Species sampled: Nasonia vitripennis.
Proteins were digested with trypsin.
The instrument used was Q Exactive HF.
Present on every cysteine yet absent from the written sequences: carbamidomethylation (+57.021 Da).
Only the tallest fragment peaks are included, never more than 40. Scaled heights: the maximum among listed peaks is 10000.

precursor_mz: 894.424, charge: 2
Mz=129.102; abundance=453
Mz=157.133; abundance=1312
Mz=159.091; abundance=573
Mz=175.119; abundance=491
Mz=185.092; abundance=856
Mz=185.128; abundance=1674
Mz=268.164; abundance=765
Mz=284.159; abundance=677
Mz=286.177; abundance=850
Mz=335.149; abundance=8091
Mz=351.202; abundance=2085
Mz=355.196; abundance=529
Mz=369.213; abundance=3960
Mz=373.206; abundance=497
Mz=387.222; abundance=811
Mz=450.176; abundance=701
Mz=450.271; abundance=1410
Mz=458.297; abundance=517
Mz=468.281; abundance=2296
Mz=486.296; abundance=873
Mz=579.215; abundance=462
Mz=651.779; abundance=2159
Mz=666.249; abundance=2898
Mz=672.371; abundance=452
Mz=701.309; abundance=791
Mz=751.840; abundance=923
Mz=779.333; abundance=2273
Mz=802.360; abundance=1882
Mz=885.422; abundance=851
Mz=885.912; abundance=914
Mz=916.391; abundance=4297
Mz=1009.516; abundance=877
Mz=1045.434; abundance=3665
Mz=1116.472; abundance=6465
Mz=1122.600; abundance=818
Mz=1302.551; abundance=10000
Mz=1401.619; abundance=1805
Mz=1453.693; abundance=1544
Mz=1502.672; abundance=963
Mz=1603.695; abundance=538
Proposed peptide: ALTTVWAEHLSEDCR
Reliability: 99%
Chemical formula: C76H118N22O26S
Calculated mass: 1786.8308 Da
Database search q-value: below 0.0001
Residues the ladder does not order: A1-L2
Peak annotations: 157.133 a2, 159.091 imm(W), 175.119 y1, 185.128 b2, 268.164 b3-H2O, 286.177 b3, 335.149 y2, 369.213 b4-H2O, 387.222 b4, 450.176 y3, 458.297 a5, 468.281 b5-H2O, 486.296 b5, 579.215 y4, 651.779 y10++, 666.249 y5, 672.371 b6, 701.309 y11++, 751.840 y12++, 779.333 y6, 802.360 y13++, 885.422 precursor-H2O++, 885.912 precursor-NH3++, 916.391 y7, 1009.516 b9, 1045.434 y8, 1116.472 y9, 1122.600 b10, 1302.551 y10, 1401.619 y11, 1453.693 b13, 1502.672 y12